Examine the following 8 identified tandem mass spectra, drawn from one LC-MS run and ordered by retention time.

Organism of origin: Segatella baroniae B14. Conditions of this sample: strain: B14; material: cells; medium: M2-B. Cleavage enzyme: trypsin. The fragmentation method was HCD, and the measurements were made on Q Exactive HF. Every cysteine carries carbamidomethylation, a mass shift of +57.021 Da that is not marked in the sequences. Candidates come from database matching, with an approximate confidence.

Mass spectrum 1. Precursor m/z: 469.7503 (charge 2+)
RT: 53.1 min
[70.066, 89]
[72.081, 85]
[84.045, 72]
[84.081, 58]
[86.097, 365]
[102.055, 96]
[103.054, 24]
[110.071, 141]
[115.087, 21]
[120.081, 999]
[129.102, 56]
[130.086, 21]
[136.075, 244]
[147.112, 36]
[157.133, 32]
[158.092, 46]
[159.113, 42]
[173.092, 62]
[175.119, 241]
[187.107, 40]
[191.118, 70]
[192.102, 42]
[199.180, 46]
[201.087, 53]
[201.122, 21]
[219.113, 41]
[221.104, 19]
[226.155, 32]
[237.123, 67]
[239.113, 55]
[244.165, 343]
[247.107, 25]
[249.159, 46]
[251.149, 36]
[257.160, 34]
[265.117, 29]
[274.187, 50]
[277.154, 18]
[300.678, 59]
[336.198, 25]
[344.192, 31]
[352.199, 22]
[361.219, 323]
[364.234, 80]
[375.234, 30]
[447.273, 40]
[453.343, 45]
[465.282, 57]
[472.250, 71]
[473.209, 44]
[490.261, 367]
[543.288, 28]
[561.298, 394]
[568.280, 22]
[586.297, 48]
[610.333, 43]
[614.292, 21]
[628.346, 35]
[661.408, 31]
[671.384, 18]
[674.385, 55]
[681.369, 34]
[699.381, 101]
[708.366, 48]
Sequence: YTLADSLR
Estimated probability: 99%
Peak identities: {"175.119": "y1+", "375.234": "y3+", "490.261": "y4+", "561.298": "y5+", "674.385": "y6+", "265.117": "b2+", "158.092": "y1-NH3+", "472.250": "y4-H2O+", "543.288": "y5-H2O+", "247.107": "b2-H2O+", "237.123": "a2+", "86.097": "imm(L/I)", "136.075": "imm(Y)"}
Another precursor seems to contribute: IIHTYAFAESVR/3 at m/z 469.58, with y2+ 274.187, y3+ 361.219, b3+ 364.234, b4+ 465.282, b5+ 628.346, b6+ 699.381, y6+ 708.366

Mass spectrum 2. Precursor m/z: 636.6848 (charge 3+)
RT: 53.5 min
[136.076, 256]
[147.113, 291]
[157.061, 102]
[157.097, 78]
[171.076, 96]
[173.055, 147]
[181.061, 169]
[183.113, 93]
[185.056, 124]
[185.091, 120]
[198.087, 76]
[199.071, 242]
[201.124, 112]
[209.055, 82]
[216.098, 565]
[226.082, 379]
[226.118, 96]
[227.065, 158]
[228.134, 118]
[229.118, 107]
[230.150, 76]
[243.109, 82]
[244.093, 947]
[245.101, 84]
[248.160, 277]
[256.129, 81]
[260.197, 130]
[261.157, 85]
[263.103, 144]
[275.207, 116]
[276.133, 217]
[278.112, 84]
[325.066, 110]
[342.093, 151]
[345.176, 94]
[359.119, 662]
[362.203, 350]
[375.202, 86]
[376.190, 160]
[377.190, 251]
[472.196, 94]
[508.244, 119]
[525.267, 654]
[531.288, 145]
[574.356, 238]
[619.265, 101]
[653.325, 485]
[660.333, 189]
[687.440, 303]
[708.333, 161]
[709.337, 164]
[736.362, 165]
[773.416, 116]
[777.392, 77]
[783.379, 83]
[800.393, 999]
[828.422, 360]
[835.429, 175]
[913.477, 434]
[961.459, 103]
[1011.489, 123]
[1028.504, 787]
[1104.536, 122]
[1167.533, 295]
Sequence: IQEHEVVEGTVIALDKK
Estimated probability: 90%
Peak identities: {"147.113": "y1+", "275.207": "y2+", "574.356": "y5+", "687.440": "y6+", "736.362": "b6+", "835.429": "b7+", "1104.536": "b10-H2O+"}

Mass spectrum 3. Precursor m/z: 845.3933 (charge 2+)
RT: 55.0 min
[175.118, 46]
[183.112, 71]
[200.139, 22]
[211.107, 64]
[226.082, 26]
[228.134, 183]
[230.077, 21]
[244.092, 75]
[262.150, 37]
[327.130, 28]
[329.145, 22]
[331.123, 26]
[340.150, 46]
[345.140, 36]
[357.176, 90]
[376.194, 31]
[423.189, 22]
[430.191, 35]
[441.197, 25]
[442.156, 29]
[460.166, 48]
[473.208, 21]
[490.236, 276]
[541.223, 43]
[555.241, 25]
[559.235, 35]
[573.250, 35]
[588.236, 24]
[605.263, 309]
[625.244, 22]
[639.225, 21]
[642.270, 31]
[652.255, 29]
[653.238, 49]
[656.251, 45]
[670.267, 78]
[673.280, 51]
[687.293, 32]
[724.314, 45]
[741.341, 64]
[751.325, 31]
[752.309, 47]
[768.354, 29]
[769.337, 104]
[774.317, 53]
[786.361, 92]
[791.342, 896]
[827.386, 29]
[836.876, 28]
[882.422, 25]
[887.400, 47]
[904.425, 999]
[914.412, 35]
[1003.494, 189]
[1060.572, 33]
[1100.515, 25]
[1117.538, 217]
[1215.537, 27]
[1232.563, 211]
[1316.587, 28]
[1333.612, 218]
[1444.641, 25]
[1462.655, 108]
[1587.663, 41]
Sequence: LNETDNVIWDNNSR
Estimated probability: 99%
Peak identities: {"175.118": "y1+", "262.150": "y2+", "376.194": "y3+", "490.236": "y4+", "605.263": "y5+", "791.342": "y6+", "904.425": "y7+", "1003.494": "y8+", "1117.538": "y9+", "1232.563": "y10+", "1333.612": "y11+", "1462.655": "y12+", "228.134": "b2+", "357.176": "b3+", "573.250": "b5+", "687.293": "b6+", "786.361": "b7+", "473.208": "y4-NH3+", "588.236": "y5-NH3+", "774.317": "y6-NH3+", "887.400": "y7-NH3+", "1100.515": "y9-NH3+", "1215.537": "y10-NH3+", "1316.587": "y11-NH3+", "1444.641": "y12-H2O+", "211.107": "b2-NH3+", "340.150": "b3-NH3+", "441.197": "b4-NH3+", "555.241": "b5-H2O+", "670.267": "b6-NH3+", "768.354": "b7-H2O+", "769.337": "b7-NH3+", "882.422": "b8-NH3+", "200.139": "a2+", "836.876": "prec-NH3++", "226.082": "int. NE-H2O", "230.077": "int. DN", "244.092": "int. NE", "327.130": "int. NET-H2O", "329.145": "int. DNV", "331.123": "int. TDN", "345.140": "int. NET", "430.191": "int. TDNV", "460.166": "int. NETD"}

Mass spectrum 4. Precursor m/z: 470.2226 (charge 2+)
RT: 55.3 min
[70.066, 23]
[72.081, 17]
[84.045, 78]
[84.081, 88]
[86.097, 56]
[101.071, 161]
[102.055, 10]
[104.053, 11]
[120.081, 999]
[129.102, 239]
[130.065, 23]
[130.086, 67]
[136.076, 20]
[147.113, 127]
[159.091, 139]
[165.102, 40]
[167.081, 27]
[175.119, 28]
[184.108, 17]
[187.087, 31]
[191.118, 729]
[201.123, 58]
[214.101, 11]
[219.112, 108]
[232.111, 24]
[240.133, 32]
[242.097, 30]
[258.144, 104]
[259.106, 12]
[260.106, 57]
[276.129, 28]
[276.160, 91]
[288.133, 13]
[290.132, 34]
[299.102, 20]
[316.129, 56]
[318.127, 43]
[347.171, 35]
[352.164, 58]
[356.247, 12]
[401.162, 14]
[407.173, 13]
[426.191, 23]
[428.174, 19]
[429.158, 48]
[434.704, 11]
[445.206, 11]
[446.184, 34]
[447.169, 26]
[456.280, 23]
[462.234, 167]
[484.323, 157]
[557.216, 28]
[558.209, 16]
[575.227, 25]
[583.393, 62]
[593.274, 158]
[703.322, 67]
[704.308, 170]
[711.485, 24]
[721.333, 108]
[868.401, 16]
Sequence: AFQMWEK
Estimated probability: 99%
Peak identities: {"147.113": "y1+", "462.234": "y3+", "593.274": "y4+", "721.333": "y5+", "868.401": "y6+", "434.704": "y6++", "219.112": "b2+", "347.171": "b3+", "129.102": "y1-H2O+", "130.086": "y1-NH3+", "258.144": "y2-H2O+", "445.206": "y3-NH3+", "288.133": "y4-H2O++", "703.322": "y5-H2O+", "704.308": "y5-NH3+", "352.164": "y5-H2O++", "426.191": "y6-NH3++", "191.118": "a2+", "232.111": "int. QM-CO", "260.106": "int. QM", "290.132": "int. MW-CO", "316.129": "int. WE", "318.127": "int. MW", "407.173": "int. FQM", "429.158": "int. MWE-H2O", "446.184": "int. QMW", "447.169": "int. MWE", "575.227": "int. QMWE", "84.045": "imm(E-H2O)", "84.081": "imm(K-NH3)", "101.071": "imm(Q)", "102.055": "imm(E)", "104.053": "imm(M)", "120.081": "imm(F)", "159.091": "imm(W)"}
Another precursor seems to contribute: DLKVPVLR/2 at m/z 470.30, with y1+ 175.119, b4+ 456.280, y4+ 484.323, y5+ 583.393, y6+ 711.485

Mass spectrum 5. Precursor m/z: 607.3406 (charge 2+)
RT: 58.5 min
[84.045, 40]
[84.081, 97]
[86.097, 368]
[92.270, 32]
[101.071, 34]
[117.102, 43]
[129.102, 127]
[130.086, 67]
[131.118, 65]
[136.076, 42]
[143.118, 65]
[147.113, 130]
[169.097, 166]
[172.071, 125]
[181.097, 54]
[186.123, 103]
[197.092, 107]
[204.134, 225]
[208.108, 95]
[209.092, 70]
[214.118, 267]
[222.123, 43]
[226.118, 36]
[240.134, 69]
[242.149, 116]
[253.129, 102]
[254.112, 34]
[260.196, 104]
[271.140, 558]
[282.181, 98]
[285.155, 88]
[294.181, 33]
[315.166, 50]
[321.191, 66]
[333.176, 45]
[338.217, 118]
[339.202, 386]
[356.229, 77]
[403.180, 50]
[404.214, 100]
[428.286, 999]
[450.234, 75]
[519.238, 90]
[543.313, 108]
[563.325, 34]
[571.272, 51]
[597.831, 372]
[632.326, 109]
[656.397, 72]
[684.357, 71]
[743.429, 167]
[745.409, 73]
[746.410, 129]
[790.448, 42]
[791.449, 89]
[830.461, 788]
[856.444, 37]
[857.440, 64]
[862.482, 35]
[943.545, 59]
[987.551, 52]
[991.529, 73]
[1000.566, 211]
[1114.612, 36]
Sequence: VNGISSLDPALK
Estimated probability: 99%
Peak identities: {"147.113": "y1+", "260.196": "y2+", "428.286": "y4+", "543.313": "y5+", "656.397": "y6+", "743.429": "y7+", "830.461": "y8+", "943.545": "y9+", "1000.566": "y10+", "1114.612": "y11+", "214.118": "b2+", "271.140": "b3+", "129.102": "y1-H2O+", "130.086": "y1-NH3+", "197.092": "b2-NH3+", "253.129": "b3-H2O+", "254.112": "b3-NH3+", "186.123": "a2+", "169.097": "int. PA", "172.071": "int. NG", "282.181": "int. PAL", "285.155": "int. NGI", "403.180": "int. SSLD", "84.081": "imm(K-NH3)", "86.097": "imm(L/I)"}
Another precursor seems to contribute: QPLQLLDAEGK/2 at m/z 606.33, with y2+ 204.134, b2+ 226.118, y3+ 333.176, b3+ 339.202, y4+ 404.214, y5+ 519.238, y6+ 632.326, y7+ 745.409

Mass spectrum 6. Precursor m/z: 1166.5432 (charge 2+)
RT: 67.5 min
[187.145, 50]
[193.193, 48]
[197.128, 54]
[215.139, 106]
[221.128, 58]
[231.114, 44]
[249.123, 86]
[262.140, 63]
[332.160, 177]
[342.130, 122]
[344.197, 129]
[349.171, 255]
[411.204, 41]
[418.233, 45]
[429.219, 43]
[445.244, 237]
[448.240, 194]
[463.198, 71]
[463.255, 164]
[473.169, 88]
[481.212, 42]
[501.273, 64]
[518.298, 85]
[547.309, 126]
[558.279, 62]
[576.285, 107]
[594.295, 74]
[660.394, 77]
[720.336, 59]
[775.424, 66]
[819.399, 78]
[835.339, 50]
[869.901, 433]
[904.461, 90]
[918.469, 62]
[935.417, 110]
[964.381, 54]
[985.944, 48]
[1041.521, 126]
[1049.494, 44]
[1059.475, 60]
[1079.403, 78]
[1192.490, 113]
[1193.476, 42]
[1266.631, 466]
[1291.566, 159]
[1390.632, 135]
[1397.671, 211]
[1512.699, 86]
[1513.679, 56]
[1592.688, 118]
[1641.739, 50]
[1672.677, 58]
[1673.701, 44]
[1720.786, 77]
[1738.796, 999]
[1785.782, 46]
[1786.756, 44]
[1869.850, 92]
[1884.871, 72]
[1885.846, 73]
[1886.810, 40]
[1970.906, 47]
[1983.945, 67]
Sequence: ITFTMPEDMPQHEDIVVSDK
Estimated probability: 99%
Peak identities: {"262.140": "y2+", "349.171": "y3+", "448.240": "y4+", "547.309": "y5+", "660.394": "y6+", "775.424": "y7+", "904.461": "y8+", "1041.521": "y9+", "1266.631": "y11+", "1397.671": "y12+", "1512.699": "y13+", "1641.739": "y14+", "1738.796": "y15+", "869.901": "y15++", "1869.850": "y16+", "985.944": "y17++", "1059.475": "y18++", "215.139": "b2+", "463.255": "b4+", "594.295": "b5+", "935.417": "b8+", "1291.566": "b11+", "1785.782": "b15+", "1720.786": "y15-H2O+", "197.128": "b2-H2O+", "344.197": "b3-H2O+", "445.244": "b4-H2O+", "576.285": "b5-H2O+", "187.145": "a2+", "221.128": "int. TF-CO", "231.114": "int. TF-H2O", "249.123": "int. TF", "342.130": "int. PED", "473.169": "int. MPED", "481.212": "int. TFTM"}

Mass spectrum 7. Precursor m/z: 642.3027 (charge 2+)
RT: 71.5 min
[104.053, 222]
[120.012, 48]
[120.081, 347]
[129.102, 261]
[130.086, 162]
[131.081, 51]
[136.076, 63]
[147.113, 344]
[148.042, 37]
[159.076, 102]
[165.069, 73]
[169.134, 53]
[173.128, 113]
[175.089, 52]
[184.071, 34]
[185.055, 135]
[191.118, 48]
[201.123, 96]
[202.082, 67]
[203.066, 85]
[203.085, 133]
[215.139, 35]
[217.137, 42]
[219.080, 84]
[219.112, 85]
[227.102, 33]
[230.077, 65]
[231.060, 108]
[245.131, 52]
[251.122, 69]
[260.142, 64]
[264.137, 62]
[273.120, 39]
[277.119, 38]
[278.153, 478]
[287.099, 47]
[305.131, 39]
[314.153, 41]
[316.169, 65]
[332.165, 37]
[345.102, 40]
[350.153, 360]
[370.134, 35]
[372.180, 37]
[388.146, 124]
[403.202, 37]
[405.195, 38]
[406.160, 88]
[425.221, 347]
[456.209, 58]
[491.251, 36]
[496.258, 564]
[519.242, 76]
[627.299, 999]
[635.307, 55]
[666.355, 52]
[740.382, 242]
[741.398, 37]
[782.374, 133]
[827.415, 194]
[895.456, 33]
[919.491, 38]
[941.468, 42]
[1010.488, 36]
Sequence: [Gln->pyro-Glu]-QEFLDFKDMK
Estimated probability: 90%
Peak identities: {"147.113": "y1+", "278.153": "y2+", "388.146": "b3+", "129.102": "y1-H2O+", "130.086": "y1-NH3+", "260.142": "y2-H2O+", "370.134": "b3-H2O+", "104.053": "imm(M)", "120.081": "imm(F)"}

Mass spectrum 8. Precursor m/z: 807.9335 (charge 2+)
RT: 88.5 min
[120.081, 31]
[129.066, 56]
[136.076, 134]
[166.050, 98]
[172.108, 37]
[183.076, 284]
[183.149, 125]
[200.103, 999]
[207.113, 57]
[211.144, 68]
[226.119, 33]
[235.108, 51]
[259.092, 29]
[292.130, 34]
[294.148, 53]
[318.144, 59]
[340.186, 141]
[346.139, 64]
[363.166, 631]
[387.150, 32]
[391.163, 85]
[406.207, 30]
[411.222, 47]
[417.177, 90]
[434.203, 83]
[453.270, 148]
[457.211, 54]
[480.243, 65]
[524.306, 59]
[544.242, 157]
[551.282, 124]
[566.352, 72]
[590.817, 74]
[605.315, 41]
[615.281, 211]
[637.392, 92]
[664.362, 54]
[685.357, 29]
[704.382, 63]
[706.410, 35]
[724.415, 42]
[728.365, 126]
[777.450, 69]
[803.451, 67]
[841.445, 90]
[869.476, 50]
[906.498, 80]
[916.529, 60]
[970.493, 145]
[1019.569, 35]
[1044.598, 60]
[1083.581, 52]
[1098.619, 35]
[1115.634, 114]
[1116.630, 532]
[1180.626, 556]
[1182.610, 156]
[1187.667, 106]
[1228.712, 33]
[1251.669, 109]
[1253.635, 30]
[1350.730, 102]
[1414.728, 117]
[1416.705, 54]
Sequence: GAEELAQLVVDTIEK
Estimated probability: 90%
Peak identities: {"605.315": "y5+", "704.382": "y6+", "803.451": "y7+", "916.529": "y8+", "1044.598": "y9+", "1115.634": "y10+", "1228.712": "y11+", "129.066": "b2+", "387.150": "b4+", "1098.619": "y10-NH3+"}
Another precursor seems to contribute: AQYAPIELIASYM[Oxidation]K/2 at m/z 807.42, with b2+ 200.103, y2+ 294.148, b3+ 363.166, b4+ 434.203, y3+ 457.211, y4+ 544.242, y5+ 615.281, y6+ 728.365, y7+ 841.445, y8+ 970.493, y9+ 1083.581, y10+ 1180.626, y11+ 1251.669, y12+ 1414.728